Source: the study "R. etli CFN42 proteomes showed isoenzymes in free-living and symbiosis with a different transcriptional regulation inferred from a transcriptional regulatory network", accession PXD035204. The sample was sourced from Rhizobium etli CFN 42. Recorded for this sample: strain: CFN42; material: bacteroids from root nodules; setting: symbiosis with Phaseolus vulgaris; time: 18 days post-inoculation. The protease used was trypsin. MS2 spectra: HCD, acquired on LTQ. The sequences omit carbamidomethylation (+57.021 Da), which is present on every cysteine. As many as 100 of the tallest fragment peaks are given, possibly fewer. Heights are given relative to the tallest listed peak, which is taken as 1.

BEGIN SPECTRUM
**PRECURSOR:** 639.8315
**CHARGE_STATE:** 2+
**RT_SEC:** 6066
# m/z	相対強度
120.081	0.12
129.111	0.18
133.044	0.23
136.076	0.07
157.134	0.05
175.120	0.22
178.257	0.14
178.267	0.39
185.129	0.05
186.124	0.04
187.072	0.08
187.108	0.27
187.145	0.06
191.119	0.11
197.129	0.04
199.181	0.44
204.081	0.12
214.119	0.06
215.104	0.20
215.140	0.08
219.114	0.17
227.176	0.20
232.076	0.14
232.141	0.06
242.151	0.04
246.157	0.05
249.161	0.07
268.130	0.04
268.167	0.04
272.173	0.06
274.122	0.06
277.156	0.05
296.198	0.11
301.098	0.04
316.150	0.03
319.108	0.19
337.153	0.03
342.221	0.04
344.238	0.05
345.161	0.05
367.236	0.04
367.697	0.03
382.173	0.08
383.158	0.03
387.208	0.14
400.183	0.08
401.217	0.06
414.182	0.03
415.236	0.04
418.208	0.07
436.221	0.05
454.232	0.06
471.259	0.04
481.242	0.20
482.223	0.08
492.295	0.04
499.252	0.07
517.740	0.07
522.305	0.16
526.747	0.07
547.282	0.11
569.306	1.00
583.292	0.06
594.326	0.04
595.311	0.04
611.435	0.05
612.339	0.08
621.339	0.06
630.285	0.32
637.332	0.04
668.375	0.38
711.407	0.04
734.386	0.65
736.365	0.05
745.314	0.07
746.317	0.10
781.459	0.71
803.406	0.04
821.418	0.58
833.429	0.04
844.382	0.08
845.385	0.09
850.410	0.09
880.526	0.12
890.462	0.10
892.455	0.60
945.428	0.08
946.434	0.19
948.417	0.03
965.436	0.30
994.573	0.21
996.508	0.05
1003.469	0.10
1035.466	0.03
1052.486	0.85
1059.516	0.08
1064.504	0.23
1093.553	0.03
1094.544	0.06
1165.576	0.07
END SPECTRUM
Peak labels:
1052.486,y9
734.386,y6
892.455,y8
821.418,y7
199.181,a2
133.044,imm(C(cam))
175.120,y1
227.176,b2
319.108,internal CAS
522.305,y4
387.208,b3
136.076,imm(Y)
517.740,y9-H2O²⁺
526.747,y9²⁺
1165.576,y10
583.292,y10²⁺
345.161,internal LCA
246.157,y2
637.332,y5
301.098,internal CAS-H2O
803.406,y7-H2O
367.697,y6²⁺
1035.466,y9-NH3
Sequences that fit: {"LLCASPDYLAR": "75%", "ILCASPDYLAR": "25%"}
Likely co-fragmented peptide: EGVNVLVPAPER, charge 2, m/z 640.36; its peaks: b2 187.072, b4 400.183, y3 401.217, b5 499.252, y5 569.306, b6 612.339, y6 668.375, b7 711.407, y7 781.459, y8 880.526, y9 994.573